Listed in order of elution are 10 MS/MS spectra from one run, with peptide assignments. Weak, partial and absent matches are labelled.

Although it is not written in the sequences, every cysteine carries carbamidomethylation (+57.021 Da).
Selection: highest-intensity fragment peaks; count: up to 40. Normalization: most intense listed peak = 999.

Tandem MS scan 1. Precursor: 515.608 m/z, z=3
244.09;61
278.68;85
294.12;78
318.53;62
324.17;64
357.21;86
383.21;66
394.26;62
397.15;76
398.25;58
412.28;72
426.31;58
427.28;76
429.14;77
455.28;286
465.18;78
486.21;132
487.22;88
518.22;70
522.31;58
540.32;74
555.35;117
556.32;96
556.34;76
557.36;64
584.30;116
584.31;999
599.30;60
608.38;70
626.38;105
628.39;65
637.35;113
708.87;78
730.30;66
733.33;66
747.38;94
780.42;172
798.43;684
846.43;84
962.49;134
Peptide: none found

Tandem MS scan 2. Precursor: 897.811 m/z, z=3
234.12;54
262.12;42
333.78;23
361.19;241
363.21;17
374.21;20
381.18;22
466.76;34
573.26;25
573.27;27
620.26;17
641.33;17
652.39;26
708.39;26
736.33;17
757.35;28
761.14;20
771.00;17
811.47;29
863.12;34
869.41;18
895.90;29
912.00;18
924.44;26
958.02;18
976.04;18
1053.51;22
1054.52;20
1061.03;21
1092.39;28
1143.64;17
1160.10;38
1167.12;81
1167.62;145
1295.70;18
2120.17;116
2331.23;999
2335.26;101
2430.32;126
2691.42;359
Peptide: NFVPDPAQSSVAAPAAQTKPAAAKPAVS - probable
Chemical formula: C119H191N33O38; Monoisotopic mass: 2690.4028 Da
Fragment assignments:
m/z 234.12: a_2+
m/z 262.12: b_2+
m/z 361.19: b_3+
m/z 573.27: b_5+
m/z 811.47: y_9+
m/z 869.41: b_8+
m/z 912.00: y_20++
m/z 976.04: y_21++
m/z 1160.10: b_24++
m/z 2331.23: y_25+
m/z 2430.32: y_26+

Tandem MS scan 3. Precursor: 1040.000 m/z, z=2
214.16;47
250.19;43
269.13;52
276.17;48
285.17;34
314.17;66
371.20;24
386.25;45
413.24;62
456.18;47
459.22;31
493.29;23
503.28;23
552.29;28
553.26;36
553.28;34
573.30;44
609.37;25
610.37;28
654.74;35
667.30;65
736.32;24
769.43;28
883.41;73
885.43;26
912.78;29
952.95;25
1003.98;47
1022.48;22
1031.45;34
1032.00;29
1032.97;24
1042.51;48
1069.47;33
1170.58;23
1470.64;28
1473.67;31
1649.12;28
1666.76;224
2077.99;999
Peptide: AEIVPVSNVTCNGANN[+0.9840]GSFK - possible; alternatively AEIVPVSNVTCNGAN[+0.9840]NGSFK - unlikely
The fragments leave the site open.
Fragment assignments (first sequence):
m/z 276.17: y_2-H2O+
m/z 314.17: b_3+
m/z 413.24: b_4+
m/z 553.26: y_5+
m/z 609.37: b_6+
m/z 667.30: y_6+
m/z 883.41: y_17++
m/z 1170.58: b_11+
m/z 1470.64: y_14+
m/z 1666.76: y_16+

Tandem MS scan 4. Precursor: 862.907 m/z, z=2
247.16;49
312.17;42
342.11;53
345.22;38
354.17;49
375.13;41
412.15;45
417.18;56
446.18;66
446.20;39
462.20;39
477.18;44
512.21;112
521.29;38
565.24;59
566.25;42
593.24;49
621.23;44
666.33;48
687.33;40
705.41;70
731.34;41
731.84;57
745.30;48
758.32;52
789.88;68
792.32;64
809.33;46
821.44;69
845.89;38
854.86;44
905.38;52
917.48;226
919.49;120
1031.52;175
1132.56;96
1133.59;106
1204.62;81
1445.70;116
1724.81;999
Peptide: FMN[+0.9840]GAATNPDFNVVAR - likely
Fragment assignments:
m/z 345.22: y_3+
m/z 375.13: internal MN[+0.9840]GA
m/z 593.24: b_6+
m/z 666.33: y_13++
m/z 705.41: y_6+
m/z 905.38: b_9+
m/z 917.48: y_8+
m/z 1031.52: y_9+
m/z 1132.56: y_10+
m/z 1724.81: parent+

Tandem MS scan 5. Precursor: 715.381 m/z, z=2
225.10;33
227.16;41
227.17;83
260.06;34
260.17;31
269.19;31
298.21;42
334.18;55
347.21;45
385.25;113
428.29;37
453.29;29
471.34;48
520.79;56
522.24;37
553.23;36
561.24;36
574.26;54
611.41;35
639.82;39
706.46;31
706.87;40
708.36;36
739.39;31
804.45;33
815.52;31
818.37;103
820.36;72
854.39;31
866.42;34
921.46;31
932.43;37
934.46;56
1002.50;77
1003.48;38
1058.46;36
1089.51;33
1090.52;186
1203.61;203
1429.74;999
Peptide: LLLSAIN[+0.9840]NWEQK - unlikely; alternatively LLLSAINN[+0.9840]WEQK - unlikely; alternatively LLLSAINNWEQ[+0.9840]K - unlikely
The fragments leave the site open.
Fragment assignments (first sequence):
m/z 227.17: b_2+
m/z 385.25: internal LLSA
m/z 611.41: b_6+
m/z 706.87: parent-NH3++
m/z 932.43: y_7+
m/z 1003.48: y_8+
m/z 1090.52: y_9+
m/z 1203.61: y_10+

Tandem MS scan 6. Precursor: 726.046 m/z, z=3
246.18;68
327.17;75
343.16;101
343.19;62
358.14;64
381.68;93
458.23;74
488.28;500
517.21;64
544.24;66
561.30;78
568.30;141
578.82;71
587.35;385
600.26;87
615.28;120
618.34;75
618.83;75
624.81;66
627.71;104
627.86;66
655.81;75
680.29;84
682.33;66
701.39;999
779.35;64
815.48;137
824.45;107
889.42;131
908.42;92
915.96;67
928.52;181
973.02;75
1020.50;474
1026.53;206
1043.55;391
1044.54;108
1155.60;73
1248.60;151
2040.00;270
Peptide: AGVTESSFQLIDNINVGGQVK - probable
Chemical formula: C94H154N26O33; Monoisotopic mass: 2175.1172 Da
Fragment assignments:
m/z 246.18: y_2+
m/z 343.16: internal IDN
m/z 458.23: b_5+
m/z 488.28: y_5+
m/z 578.82: y_11++
m/z 587.35: y_6+
m/z 701.39: y_7+
m/z 779.35: b_8+
m/z 889.42: b_9-H2O+
m/z 915.96: y_17-NH3++
m/z 928.52: y_9+
m/z 1020.50: b_10+
m/z 1026.53: y_10-NH3+
m/z 1043.55: y_10+
m/z 1044.54: y_20-NH3++
m/z 1248.60: b_12+

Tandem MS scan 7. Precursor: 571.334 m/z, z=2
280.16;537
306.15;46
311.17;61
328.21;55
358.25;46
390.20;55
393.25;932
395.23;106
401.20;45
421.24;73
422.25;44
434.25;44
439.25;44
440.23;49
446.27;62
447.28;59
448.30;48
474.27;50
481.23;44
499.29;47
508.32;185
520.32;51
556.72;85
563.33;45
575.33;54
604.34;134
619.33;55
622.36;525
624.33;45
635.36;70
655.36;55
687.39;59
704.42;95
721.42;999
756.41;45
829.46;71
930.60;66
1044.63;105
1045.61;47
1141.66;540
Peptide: FTGIGKVVYR via the M+2 peak - unlikely
Fragment assignments:
m/z 306.15: b_3+
m/z 446.27: y_8++
m/z 474.27: b_9-H2O++
m/z 604.34: b_6+
m/z 704.42: y_6-NH3+
m/z 721.42: y_6+

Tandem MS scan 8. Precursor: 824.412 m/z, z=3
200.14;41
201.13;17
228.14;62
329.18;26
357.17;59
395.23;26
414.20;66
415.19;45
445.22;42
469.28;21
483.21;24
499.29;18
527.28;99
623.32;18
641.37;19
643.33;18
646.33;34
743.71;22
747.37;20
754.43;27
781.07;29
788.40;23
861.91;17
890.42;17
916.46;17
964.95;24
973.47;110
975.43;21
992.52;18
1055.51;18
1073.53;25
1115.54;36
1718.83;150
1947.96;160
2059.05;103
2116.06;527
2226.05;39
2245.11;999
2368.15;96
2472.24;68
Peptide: not identified

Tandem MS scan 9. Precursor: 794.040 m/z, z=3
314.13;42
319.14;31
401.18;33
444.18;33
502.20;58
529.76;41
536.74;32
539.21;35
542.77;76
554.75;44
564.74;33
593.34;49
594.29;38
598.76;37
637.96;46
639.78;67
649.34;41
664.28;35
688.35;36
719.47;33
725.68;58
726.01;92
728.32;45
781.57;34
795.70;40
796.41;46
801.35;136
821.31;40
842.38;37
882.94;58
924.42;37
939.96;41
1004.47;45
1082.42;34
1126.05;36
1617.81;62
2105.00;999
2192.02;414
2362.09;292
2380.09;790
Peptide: MGSPEDFGNFITAVIHEGS[-18.0106]FDK - unlikely; alternatively MGSPEDFGNFITAVIHEGSFD[-18.0106]K - unlikely; alternatively MGSPEDFGNFITAVIHE[-18.0106]GSFDK - unlikely
The fragments leave the site open.
Fragment assignments (first sequence):
m/z 401.18: y_7++
m/z 502.20: b_5+
m/z 542.77: y_10++
m/z 664.28: y_6+
m/z 801.35: y_7+
m/z 821.31: b_8+
m/z 939.96: y_17++
m/z 1004.47: y_18++
m/z 1082.42: b_10+
m/z 2105.00: y_19+
m/z 2192.02: y_20+
m/z 2380.09: parent+

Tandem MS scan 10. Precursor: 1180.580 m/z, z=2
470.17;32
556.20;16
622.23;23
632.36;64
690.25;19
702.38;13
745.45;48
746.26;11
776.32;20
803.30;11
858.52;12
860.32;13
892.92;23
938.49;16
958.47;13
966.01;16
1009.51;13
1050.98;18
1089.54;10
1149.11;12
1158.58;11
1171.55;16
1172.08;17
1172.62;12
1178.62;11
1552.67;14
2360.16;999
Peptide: GGGGNSGSN[+0.9840]GGGPSLMDVILLSSLGR - probable
Chemical formula: C96H162N30O37S; Monoisotopic mass: 2359.1438 Da
Fragment assignments:
m/z 470.17: b_7-NH3+
m/z 556.20: b_8-H2O+
m/z 632.36: y_6+
m/z 702.38: y_13++
m/z 745.45: y_7+
m/z 746.26: b_10+
m/z 803.30: b_11+
m/z 858.52: y_8+
m/z 860.32: b_12+
m/z 966.01: y_20++
m/z 1009.51: y_21++
m/z 1171.55: parent-H2O++
m/z 1172.08: parent-NH3++

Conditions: Organism: Flavobacterium johnsoniae. Sample details: medium: CYE medium. Digestion: trypsin. The peptides were measured on timsTOF Pro.